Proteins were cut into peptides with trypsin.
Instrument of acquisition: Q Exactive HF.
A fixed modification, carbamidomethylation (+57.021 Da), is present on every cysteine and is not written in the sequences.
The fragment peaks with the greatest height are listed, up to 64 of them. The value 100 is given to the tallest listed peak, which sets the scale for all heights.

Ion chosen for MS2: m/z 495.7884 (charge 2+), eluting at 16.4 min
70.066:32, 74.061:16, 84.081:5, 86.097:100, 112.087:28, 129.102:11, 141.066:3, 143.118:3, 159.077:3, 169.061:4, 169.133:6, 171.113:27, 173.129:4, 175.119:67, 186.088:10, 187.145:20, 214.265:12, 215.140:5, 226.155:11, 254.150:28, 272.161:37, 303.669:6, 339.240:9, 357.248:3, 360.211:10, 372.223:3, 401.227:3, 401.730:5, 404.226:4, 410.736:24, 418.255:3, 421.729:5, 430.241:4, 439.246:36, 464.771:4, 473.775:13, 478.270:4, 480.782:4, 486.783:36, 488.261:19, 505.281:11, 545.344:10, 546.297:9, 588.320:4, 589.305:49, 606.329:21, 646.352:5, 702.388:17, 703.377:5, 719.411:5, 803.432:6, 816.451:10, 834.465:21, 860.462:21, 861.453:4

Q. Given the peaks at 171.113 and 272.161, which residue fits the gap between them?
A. A residue mass of 101.048, that of threonine (T), matches the observed gap of 101.048.

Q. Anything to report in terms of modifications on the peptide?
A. No, nothing to report.

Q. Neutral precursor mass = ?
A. The neutral mass is 989.562 Da, from (m/z − 1.00728) × 2.

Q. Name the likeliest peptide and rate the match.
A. {"LGTLTSSRR": "near certain"}

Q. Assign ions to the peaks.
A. {"immonium T": 74.061, "immonium L/I": 86.097, "immonium R-NH3": 112.087, "internal GT-H2O": 141.066, "a2": 143.118, "internal GT": 159.077, "b2": 171.113, "y1": 175.119, "internal TL-CO": 187.145, "internal TL": 215.140, "b3-H2O": 254.150, "b3": 272.161, "y5^2": 303.669, "y6^2": 360.211, "y3-NH3": 401.227, "y7-H2O^2": 401.730, "y7^2": 410.736, "y3": 418.255, "y8-H2O^2": 430.241, "y8^2": 439.246, "prec-H2O^2": 486.783, "y4-NH3": 488.261, "y4": 505.281, "y5-H2O": 588.320, "y5-NH3": 589.305, "y5": 606.329, "y6-NH3": 702.388, "y6": 719.411, "y7-NH3": 803.432, "b8": 816.451, "y8-NH3": 860.462}